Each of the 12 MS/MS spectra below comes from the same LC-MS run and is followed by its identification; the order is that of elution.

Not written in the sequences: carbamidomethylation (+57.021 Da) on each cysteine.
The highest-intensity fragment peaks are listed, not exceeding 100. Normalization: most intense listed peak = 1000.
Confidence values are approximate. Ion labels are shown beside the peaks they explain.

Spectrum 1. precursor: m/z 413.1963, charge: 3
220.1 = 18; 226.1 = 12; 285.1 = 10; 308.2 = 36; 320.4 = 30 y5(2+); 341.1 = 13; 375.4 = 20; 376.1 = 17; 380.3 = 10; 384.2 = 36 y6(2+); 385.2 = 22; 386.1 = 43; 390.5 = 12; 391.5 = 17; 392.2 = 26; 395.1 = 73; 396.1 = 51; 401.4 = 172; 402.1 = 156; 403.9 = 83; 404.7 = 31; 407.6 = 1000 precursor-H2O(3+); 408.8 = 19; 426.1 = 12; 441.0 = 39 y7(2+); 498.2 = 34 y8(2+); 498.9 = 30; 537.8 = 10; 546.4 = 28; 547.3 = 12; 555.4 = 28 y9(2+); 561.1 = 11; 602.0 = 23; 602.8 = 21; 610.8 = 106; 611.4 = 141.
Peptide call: QNDLQAM(+15.99)HHK (confidence 99%)

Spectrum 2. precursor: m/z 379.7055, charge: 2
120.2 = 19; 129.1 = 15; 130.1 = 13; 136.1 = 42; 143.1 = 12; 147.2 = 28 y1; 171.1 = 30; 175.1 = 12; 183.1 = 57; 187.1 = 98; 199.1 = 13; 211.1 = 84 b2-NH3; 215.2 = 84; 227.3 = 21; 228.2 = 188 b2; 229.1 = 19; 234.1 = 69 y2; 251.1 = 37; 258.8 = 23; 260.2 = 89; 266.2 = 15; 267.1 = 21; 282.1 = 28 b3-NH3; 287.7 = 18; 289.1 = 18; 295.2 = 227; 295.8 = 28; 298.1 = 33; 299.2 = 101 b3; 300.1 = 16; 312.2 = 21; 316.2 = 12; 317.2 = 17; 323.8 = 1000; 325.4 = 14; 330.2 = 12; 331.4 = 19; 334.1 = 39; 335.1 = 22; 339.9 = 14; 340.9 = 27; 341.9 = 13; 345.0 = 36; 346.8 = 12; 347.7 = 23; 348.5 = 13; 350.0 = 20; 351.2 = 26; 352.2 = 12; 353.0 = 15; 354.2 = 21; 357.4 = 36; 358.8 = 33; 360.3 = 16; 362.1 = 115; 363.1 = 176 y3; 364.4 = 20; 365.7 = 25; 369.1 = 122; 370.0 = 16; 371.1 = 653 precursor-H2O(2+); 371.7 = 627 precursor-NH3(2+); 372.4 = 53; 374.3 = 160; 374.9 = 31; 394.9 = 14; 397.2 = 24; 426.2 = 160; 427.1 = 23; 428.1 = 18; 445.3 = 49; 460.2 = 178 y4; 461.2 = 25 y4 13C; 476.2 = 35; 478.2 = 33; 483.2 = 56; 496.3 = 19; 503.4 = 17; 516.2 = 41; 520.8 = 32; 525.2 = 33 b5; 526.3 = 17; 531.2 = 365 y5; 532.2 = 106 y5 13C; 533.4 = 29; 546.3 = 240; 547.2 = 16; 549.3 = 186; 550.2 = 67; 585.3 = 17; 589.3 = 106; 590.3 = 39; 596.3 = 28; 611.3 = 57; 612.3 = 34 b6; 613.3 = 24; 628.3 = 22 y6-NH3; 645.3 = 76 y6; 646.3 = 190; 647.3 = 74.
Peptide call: LNAPESK (confidence 99%)

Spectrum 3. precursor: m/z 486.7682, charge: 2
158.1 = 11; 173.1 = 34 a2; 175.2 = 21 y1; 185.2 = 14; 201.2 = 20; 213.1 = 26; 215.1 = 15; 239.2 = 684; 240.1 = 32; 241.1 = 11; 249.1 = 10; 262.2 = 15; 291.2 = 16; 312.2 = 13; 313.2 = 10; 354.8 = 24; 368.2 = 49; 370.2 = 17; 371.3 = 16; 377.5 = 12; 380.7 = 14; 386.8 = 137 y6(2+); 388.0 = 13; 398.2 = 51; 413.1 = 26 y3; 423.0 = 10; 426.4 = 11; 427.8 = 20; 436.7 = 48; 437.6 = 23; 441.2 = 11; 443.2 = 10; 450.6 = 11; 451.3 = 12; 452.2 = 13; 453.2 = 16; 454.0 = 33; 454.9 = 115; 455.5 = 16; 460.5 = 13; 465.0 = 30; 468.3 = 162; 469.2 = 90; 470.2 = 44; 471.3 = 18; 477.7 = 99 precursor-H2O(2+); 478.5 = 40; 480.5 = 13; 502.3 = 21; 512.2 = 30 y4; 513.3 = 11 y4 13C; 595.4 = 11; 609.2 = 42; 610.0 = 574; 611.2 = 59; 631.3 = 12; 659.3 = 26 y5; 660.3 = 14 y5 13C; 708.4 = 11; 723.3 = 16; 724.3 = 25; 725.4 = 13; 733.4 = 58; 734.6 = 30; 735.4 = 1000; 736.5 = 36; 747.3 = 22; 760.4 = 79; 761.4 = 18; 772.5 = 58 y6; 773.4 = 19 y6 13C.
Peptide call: TVLM(+15.99)VTHR (confidence 90%)

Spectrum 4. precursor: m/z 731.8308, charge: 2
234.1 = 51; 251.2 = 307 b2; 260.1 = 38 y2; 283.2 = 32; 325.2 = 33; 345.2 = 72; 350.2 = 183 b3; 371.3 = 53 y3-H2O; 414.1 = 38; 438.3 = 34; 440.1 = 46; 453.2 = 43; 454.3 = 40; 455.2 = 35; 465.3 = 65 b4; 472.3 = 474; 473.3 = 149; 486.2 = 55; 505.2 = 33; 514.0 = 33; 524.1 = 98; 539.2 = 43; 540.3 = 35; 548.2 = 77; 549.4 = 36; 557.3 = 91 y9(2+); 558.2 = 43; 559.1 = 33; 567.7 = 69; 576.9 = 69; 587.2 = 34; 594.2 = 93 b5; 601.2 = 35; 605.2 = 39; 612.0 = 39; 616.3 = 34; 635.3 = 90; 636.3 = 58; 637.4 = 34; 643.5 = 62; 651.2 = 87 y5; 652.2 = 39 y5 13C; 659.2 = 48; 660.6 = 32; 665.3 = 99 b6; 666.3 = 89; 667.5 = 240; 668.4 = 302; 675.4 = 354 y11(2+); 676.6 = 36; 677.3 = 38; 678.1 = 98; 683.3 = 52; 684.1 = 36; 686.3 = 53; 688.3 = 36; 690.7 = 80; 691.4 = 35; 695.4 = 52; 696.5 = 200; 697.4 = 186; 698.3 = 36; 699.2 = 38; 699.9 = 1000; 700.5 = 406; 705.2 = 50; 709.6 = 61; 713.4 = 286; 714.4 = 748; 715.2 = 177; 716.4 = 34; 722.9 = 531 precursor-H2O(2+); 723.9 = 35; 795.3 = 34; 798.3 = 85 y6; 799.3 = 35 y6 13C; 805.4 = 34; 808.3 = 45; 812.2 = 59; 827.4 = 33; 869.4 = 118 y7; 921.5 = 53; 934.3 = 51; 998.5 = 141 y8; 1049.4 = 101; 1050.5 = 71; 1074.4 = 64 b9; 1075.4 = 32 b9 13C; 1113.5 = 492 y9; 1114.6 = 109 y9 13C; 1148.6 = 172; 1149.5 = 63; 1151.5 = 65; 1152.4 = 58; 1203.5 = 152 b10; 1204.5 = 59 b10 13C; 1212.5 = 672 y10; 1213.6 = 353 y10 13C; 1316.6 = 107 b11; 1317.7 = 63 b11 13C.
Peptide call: LHVDEAM(+15.99)M(+15.99)DEIK (confidence 99%)

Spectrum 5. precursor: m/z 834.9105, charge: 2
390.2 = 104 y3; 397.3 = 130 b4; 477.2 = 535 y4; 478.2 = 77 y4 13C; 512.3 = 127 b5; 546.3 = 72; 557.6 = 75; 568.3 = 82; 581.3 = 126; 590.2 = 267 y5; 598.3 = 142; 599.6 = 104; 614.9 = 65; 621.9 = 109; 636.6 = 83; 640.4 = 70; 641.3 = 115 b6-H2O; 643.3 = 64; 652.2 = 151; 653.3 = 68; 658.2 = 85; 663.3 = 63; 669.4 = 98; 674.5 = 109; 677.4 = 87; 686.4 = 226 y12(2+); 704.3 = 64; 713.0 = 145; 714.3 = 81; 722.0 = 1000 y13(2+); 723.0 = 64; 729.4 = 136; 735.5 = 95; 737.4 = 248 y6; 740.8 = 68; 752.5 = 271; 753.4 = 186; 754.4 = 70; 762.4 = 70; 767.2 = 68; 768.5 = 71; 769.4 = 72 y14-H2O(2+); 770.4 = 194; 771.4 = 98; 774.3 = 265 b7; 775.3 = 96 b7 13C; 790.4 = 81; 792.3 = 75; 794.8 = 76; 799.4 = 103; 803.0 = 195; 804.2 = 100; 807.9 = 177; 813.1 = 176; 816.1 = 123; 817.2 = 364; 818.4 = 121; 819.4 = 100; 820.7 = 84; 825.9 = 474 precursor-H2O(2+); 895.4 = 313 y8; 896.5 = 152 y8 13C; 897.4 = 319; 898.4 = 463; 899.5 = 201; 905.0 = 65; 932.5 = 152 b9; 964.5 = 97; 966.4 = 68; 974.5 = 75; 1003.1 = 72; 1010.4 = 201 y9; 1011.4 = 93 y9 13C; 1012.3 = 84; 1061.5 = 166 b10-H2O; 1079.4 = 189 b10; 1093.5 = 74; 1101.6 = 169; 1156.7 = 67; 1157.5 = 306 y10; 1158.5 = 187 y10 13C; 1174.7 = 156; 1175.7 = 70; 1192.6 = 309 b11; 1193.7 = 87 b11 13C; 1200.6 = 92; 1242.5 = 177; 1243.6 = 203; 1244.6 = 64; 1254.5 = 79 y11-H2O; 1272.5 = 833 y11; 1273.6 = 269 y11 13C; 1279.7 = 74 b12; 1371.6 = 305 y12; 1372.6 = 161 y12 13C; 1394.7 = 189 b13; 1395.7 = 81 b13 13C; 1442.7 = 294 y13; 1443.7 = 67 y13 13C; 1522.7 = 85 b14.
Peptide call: LIAVDM(+15.99)DGTFLSDQK (confidence 99%)

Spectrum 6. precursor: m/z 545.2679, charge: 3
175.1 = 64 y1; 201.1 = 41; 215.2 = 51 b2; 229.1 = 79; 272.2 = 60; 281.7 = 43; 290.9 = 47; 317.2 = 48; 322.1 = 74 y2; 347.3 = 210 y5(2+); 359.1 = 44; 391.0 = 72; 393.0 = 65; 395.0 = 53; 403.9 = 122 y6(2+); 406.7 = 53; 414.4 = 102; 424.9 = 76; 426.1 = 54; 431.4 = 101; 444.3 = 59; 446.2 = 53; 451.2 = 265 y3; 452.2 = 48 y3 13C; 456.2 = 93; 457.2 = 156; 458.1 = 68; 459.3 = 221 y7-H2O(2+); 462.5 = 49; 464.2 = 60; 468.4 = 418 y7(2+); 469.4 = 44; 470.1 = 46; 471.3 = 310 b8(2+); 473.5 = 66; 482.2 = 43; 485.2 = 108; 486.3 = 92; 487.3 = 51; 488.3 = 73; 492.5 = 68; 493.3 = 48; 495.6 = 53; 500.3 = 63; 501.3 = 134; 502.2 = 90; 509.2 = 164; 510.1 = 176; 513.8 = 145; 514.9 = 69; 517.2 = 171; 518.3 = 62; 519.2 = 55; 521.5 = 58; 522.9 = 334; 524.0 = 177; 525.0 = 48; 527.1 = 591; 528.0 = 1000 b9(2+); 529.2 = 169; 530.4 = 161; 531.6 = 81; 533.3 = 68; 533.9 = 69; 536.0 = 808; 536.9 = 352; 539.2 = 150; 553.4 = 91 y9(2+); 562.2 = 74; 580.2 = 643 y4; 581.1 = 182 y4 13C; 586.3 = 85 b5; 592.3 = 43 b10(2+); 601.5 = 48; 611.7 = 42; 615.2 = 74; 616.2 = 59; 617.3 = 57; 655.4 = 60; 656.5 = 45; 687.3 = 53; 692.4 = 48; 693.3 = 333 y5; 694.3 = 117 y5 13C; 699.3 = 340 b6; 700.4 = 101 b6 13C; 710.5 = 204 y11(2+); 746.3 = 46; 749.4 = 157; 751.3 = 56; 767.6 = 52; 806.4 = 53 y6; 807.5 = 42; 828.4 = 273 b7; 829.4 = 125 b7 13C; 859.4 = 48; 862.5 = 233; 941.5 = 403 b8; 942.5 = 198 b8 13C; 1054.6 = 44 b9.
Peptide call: VDWQGLEIIEEM(+15.99)R (confidence 99%)

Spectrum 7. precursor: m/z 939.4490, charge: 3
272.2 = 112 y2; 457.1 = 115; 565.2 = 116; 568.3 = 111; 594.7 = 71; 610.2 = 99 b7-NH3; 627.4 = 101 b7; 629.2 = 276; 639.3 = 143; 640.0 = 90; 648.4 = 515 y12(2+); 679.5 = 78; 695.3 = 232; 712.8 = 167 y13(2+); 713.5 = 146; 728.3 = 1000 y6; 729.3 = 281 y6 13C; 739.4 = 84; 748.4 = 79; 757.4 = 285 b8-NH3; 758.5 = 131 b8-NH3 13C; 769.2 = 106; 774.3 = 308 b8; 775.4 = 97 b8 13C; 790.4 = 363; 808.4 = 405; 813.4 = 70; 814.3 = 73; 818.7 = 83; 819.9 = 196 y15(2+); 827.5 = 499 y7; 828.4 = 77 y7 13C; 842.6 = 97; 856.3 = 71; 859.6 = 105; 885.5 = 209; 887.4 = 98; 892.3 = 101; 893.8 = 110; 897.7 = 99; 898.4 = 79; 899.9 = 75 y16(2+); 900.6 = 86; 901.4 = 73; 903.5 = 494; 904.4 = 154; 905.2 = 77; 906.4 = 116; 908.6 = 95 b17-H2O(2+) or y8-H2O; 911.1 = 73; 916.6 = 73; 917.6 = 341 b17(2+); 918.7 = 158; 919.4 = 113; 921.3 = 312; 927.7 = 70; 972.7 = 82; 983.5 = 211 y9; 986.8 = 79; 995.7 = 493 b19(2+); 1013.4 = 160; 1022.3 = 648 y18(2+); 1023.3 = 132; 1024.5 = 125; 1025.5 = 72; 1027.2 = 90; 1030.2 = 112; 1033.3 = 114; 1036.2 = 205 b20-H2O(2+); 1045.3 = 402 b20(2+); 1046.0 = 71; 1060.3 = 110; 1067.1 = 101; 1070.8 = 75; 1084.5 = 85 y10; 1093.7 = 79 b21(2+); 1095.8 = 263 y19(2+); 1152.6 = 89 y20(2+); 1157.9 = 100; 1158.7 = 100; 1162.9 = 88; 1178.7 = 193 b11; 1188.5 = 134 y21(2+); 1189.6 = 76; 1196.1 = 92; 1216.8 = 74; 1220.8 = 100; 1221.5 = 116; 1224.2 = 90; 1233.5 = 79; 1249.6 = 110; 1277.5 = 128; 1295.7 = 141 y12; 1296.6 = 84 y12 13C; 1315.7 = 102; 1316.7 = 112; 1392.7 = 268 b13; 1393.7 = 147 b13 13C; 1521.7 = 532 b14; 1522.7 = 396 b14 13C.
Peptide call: AGIEAANFPFCTIEPNTGVVPM(+15.99)PDPR (confidence 99%)

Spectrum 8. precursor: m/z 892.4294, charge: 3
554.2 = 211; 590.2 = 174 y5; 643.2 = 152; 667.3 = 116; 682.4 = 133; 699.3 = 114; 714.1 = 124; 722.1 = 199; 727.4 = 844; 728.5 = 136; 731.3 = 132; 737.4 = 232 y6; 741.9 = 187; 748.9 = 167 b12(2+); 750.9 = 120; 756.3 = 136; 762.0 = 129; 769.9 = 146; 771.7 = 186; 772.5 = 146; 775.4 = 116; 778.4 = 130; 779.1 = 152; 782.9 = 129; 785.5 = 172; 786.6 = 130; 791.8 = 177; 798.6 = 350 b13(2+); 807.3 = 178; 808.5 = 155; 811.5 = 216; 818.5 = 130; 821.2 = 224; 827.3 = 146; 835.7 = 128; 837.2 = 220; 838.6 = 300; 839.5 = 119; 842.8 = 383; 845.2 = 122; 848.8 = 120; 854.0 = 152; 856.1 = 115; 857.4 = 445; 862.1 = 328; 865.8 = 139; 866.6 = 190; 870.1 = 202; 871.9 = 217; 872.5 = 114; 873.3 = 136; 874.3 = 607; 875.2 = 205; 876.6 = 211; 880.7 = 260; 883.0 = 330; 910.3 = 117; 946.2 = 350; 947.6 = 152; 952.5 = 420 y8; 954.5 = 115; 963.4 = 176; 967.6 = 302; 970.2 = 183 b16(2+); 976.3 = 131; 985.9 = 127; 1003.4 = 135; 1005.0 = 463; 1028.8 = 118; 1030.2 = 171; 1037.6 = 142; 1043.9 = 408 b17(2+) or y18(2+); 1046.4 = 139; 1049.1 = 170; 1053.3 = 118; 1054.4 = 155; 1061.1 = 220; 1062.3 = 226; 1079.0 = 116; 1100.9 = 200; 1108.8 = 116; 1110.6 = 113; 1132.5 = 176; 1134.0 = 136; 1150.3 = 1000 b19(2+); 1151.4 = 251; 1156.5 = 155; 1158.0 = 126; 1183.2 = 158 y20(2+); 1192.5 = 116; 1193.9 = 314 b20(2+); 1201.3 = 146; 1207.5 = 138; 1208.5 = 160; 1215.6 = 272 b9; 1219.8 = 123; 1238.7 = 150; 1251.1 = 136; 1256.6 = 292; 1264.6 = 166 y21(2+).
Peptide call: M(+15.99)YDYLRDELPALVQSQFNVSDR (confidence 99%)

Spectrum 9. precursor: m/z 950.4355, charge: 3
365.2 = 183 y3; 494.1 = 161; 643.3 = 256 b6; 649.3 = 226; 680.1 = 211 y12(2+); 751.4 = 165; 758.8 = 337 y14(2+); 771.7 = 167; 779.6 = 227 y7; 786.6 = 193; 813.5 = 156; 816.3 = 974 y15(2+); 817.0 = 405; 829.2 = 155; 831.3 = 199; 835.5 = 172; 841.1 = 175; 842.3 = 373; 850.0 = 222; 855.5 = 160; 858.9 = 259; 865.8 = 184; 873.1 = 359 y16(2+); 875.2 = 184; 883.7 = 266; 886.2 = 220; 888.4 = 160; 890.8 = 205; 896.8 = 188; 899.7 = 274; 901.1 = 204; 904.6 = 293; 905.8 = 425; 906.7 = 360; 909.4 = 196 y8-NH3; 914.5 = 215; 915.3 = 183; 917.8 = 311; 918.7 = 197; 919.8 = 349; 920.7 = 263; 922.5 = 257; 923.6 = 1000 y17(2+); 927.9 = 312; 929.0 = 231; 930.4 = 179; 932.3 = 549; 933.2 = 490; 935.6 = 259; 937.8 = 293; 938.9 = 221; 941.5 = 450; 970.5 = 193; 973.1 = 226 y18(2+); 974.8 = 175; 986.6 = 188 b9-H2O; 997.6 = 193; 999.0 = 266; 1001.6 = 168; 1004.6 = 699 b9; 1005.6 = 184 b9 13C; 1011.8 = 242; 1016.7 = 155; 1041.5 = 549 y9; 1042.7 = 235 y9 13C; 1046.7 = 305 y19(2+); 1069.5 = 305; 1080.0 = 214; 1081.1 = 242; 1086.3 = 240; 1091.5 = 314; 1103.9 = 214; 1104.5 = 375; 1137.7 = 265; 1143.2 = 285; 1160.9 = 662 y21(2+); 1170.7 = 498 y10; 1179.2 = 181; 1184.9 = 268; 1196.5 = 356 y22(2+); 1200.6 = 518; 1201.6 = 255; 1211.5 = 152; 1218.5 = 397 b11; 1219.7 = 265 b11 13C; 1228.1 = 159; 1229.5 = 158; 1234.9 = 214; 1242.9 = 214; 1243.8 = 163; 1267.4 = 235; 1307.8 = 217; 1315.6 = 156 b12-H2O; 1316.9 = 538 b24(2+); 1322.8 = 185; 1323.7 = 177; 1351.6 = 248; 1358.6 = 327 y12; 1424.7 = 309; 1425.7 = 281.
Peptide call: EDLTALDFVTIDSASTEDM(+15.99)DDALFAK (confidence 99%)

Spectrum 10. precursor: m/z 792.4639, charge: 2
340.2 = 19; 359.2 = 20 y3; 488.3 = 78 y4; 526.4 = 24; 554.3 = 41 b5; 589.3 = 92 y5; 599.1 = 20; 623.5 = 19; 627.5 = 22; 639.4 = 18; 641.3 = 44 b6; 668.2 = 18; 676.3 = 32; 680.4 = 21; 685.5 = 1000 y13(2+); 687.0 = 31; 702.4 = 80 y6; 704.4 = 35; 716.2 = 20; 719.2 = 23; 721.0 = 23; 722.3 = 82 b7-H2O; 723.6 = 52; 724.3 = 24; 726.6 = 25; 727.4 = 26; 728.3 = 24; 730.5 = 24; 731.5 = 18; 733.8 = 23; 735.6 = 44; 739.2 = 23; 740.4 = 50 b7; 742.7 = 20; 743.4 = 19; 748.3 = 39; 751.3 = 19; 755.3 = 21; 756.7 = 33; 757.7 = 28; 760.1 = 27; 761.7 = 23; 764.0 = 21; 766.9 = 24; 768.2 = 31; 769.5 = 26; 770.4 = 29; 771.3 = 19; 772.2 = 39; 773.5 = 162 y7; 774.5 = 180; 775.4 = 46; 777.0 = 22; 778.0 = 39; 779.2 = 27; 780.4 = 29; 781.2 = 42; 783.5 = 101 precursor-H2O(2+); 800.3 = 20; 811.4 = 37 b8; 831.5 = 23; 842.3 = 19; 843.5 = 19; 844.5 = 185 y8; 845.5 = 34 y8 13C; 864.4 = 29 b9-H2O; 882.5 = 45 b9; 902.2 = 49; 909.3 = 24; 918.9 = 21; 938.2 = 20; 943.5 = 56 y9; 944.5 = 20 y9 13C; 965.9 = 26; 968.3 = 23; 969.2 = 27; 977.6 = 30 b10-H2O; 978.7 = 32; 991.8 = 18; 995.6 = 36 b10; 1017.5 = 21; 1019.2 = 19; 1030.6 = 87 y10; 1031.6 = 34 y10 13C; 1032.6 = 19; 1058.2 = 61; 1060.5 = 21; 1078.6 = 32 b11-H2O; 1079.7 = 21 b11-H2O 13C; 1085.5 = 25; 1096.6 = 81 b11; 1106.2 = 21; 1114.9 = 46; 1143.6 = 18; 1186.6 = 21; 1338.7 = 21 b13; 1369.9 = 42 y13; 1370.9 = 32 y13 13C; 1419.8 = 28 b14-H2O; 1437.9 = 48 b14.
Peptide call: TLPELSVAALTEIVK (confidence 99%)

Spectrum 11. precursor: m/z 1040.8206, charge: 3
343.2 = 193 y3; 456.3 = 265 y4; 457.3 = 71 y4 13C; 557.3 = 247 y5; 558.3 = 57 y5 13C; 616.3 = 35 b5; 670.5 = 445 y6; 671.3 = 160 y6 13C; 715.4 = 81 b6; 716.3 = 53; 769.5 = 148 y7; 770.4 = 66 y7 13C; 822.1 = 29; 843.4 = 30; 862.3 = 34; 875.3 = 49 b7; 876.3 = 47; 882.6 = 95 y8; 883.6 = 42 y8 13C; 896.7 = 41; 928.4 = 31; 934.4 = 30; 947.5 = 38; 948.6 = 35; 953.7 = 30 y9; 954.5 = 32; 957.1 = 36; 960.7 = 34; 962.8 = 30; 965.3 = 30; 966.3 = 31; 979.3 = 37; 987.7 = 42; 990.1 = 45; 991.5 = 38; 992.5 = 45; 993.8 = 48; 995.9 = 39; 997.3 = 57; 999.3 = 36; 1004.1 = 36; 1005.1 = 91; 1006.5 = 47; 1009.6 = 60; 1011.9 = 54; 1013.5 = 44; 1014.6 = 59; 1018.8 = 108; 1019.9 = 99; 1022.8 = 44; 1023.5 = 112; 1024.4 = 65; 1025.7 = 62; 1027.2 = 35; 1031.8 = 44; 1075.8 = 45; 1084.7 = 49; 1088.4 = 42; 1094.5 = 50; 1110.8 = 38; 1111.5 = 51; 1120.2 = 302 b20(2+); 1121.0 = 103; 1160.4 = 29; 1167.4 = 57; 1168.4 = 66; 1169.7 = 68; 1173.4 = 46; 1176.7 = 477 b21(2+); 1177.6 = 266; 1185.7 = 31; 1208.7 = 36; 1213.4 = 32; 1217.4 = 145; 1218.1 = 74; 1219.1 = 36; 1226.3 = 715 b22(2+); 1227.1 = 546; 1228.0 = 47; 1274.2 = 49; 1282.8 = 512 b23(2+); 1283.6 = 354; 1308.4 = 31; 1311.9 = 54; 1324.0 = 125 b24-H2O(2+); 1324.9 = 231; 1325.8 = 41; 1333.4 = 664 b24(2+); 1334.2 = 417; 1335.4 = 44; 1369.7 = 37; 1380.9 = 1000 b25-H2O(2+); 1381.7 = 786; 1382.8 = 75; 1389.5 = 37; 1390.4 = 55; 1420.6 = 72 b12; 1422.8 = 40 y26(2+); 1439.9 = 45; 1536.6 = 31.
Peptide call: M(+15.99)EPELVCDSDDLDALM(+15.99)DADALVITLPAR (confidence 90%)

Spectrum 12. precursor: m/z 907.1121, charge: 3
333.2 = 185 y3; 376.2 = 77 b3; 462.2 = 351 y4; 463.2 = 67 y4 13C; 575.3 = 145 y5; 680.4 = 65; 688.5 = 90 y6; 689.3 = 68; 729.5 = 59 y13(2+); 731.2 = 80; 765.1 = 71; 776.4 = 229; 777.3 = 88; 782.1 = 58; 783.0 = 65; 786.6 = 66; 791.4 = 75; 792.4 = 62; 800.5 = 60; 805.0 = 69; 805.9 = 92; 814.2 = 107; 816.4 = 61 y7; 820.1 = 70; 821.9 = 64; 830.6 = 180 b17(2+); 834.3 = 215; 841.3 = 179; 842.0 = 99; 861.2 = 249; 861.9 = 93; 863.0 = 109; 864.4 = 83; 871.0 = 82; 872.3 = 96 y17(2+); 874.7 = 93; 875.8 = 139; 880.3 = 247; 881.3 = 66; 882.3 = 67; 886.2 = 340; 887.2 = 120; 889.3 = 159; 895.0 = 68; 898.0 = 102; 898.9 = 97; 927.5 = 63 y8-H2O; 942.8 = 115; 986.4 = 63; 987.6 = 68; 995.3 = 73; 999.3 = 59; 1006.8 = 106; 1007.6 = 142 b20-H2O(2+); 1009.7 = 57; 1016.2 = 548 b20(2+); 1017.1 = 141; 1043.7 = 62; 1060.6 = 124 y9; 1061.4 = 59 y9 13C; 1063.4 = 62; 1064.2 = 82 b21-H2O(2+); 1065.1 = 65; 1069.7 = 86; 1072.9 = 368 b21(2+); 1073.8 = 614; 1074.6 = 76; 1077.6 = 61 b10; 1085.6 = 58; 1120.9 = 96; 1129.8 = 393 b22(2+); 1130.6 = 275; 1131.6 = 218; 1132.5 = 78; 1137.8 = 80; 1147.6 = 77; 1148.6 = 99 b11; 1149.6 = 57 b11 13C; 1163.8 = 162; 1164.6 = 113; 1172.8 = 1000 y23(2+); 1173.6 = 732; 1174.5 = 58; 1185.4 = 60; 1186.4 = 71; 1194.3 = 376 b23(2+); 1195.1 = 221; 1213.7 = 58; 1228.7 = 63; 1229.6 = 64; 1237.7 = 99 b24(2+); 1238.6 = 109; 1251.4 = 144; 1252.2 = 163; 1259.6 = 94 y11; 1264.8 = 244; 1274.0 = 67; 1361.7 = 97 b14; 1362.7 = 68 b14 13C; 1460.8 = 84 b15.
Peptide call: DFLPGM(+15.99)LDATAGGVVQADEQLLESAR (confidence 99%)

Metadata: Sample: Escherichia coli. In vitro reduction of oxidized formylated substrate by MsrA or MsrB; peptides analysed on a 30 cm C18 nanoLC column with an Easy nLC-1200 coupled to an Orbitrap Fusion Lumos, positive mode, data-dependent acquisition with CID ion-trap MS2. Sample conditions: method: C18 nanoLC, Orbitrap Fusion Lumos, positive mode, DDA CID. The digestion used trypsin. Peptides were fragmented with CID. Fragment tolerance: 0.5 m/z.